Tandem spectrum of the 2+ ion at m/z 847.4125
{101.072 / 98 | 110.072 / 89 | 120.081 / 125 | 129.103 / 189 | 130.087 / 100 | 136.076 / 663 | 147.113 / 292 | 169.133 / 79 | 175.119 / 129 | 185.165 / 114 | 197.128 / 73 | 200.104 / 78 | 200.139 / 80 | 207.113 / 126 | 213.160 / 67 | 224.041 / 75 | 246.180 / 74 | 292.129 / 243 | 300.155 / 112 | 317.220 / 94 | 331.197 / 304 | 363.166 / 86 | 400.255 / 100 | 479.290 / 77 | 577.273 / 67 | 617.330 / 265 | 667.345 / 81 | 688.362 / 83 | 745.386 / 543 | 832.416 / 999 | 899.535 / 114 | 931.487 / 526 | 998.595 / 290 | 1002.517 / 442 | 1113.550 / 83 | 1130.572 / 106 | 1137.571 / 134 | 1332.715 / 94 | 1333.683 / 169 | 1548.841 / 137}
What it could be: {"DTGSPVYNAIVWQ[Deamidated]SR": "50%", "something unlisted": "50%"}
Observed mass: 1692.810 Da
Peak assignments: 175.119 -> y1+ | 577.273 -> y4+ | 1137.571 -> y9+ | 1333.683 -> y11+ | 667.345 -> y11++ | 136.076 -> Imm-Y

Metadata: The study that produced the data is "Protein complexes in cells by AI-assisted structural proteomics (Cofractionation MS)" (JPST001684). Sampled organism(s): Bacillus subtilis subsp. subtilis str. 168. The study maps protein–protein interactions in Bacillus subtilis by combining in-cell crosslinking MS, co-fractionation MS and AlphaFold-Multimer structure prediction. In this co-fractionation dataset, lysates of cells crosslinked in vivo with DSSO and of untreated cells (three replicates each) were separated by size exclusion chromatography and fractions analysed by label-free LC-MS/MS to compare co-elution profiles. Experimental condition: strain: 168. Digestion was done with trypsin. Which instrument? Q Exactive.